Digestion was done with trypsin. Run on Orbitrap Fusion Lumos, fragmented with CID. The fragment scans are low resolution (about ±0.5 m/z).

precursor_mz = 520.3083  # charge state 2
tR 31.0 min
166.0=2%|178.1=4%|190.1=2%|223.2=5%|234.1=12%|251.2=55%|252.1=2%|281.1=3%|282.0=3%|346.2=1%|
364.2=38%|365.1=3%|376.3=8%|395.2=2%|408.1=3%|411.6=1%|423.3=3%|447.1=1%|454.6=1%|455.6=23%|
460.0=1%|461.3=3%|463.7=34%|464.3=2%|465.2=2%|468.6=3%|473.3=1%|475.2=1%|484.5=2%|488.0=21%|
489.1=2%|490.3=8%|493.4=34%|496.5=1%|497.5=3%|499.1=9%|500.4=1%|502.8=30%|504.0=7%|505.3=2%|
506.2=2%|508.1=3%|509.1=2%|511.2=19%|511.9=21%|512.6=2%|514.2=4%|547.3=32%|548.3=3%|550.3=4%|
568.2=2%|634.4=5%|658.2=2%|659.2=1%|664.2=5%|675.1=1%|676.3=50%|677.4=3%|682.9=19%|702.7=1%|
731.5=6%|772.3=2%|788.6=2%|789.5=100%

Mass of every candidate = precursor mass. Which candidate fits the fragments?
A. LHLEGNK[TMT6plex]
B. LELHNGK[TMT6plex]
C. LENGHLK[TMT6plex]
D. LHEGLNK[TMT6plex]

A

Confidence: very strong, 99%
Fragment ions:
223.2: a(2)
234.1: b(2)-NH3
251.2: b(2)
364.2: b(3)
365.1: b(3) isotope
376.3: y(1)
463.7: y(6)²⁺
490.3: y(2)
493.4: b(4)
511.2: p-H2O²⁺
547.3: y(3)
548.3: y(3) isotope
550.3: b(5)
664.2: b(6)
676.3: y(4)
677.4: y(4) isotope
789.5: y(5)